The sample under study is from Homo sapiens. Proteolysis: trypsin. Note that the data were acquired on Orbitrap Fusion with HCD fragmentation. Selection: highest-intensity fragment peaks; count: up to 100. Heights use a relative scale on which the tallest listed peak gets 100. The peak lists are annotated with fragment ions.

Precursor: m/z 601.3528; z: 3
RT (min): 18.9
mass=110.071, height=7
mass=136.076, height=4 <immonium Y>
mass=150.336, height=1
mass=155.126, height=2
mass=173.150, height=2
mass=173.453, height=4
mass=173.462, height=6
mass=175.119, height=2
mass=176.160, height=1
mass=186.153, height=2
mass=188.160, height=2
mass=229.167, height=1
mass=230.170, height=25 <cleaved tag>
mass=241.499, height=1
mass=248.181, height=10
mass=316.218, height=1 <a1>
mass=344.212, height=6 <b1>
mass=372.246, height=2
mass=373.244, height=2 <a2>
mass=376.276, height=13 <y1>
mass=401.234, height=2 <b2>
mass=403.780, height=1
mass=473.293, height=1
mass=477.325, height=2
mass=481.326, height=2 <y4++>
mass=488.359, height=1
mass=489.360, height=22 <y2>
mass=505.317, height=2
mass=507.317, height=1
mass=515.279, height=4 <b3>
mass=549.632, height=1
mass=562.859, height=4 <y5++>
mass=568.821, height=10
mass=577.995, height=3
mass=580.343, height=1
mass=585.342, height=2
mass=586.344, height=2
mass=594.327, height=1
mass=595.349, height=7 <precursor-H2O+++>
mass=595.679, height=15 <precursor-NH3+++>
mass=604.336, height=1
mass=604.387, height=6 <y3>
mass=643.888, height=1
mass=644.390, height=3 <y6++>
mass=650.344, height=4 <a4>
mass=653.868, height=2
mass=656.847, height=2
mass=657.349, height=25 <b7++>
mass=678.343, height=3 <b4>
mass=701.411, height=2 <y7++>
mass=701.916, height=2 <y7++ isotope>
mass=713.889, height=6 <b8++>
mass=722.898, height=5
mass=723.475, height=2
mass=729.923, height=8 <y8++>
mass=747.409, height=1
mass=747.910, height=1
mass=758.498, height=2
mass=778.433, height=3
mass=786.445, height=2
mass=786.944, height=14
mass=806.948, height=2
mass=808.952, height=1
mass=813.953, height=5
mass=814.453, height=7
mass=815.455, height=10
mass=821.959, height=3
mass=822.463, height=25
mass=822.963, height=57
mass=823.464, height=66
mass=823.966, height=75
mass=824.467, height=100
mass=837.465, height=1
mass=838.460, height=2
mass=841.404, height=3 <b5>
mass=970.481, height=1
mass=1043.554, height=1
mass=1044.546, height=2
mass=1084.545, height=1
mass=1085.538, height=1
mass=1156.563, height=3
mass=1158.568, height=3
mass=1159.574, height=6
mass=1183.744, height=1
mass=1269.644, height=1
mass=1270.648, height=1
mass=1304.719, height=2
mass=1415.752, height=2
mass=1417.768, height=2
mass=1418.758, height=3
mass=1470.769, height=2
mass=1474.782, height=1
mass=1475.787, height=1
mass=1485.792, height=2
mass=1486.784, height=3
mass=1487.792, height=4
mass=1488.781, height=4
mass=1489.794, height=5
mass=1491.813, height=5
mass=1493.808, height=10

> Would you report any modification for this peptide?
Yes. The peptide carries the following: a TMT 6/10/11-plex tag on the N-terminus, a TMT 6/10/11-plex tag on K6 and a TMT 6/10/11-plex tag on K9.

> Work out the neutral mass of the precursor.
Using (m/z − 1.00728) × 3, the mass is 1801.037 Da.

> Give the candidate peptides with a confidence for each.
(+229.16)-NGNYYK(+229.16)DIK(+229.16) (very strong, 99%)